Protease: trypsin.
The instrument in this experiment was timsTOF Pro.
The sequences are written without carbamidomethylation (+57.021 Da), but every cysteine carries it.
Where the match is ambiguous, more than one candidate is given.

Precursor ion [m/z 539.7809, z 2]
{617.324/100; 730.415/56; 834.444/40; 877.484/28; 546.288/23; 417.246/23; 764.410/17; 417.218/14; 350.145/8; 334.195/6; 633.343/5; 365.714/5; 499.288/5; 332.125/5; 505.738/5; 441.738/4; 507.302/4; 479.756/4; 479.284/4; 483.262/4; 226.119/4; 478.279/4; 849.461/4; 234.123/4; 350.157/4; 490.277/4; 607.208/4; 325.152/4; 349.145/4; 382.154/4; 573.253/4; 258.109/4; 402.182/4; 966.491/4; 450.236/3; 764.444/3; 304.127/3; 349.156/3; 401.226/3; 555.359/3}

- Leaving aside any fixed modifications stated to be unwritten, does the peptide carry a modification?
  No, there is none to report.

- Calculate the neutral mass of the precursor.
  1077.547 Da. Working: subtract the proton mass 1.00728 from the m/z, then multiply by 2.

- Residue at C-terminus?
  Arginine, i.e. R.

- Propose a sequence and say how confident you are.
  SNFIAELER (99%)

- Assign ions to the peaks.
  417.246 [y3 +LER] | 546.288 [y4 +E] | 617.324 [y5 +A] | 730.415 [y6 +I] | 365.714 [y6++] | 877.484 [y7 +F] | 349.156 [b3 +SNF] | 332.125 [b3-NH3]

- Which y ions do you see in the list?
  y3, y4, y5, y6 and y7.

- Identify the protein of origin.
  Citramalate synthase (BruAb1_0698, Q57E61), residues 341 to 349.

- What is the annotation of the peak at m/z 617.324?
  Assignment for m/z 617.324: y5, i.e. the last 5 residues (AELER), charge 1+.